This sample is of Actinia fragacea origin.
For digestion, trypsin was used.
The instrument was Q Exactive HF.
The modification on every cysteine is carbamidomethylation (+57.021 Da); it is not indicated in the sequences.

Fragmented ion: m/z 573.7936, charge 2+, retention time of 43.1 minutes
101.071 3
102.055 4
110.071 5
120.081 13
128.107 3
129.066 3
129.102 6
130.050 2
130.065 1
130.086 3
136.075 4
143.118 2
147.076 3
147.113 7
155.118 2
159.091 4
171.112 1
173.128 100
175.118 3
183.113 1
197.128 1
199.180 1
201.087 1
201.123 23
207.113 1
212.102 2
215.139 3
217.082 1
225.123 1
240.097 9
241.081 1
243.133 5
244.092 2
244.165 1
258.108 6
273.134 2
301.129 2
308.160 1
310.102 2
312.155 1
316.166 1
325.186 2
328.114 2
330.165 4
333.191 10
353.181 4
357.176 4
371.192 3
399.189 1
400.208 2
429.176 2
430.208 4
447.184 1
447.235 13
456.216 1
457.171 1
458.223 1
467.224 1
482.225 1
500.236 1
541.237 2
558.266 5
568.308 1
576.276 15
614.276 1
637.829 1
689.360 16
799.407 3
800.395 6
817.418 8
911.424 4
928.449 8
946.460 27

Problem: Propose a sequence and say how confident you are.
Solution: SIEQLENWK
Match probability: 99%

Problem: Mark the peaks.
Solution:
101.071	imm(Q)
102.055	imm(E)
129.102	y1-H2O+
130.086	y1-NH3+
147.113	y1+
159.091	imm(W)
173.128	a2+
183.113	b2-H2O+
201.123	b2+
215.139	internal IE-CO
225.123	internal IE-H2O
240.097	internal EQ-H2O
243.133	internal IE
244.092	internal EN
258.108	internal EQ
273.134	internal NW-CO
301.129	internal NW
312.155	b3-H2O+
316.166	y2-NH3+
330.165	b3+
333.191	y2+
353.181	internal IEQ-H2O
357.176	internal LEN
371.192	internal IEQ
400.208	y6-H2O++
430.208	y3-NH3+
447.235	y3+
458.223	b4+
500.236	internal EQLE
558.266	y4-H2O+
576.276	y4+
689.360	y5+
799.407	y6-H2O+
800.395	y6-NH3+
817.418	y6+
928.449	y7-H2O+
946.460	y7+

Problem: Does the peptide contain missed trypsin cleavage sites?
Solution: None present.

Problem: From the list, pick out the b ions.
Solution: b2, b3 and b4.

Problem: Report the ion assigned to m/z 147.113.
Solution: The peak at m/z 147.113 is y1+: the last residue (K), charge 1+.

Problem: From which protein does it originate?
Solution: Uncharacterized protein LOC116296701 (LOC116296701, A0A6P8I7F8, Actinia tenebrosa), residues 74 to 82.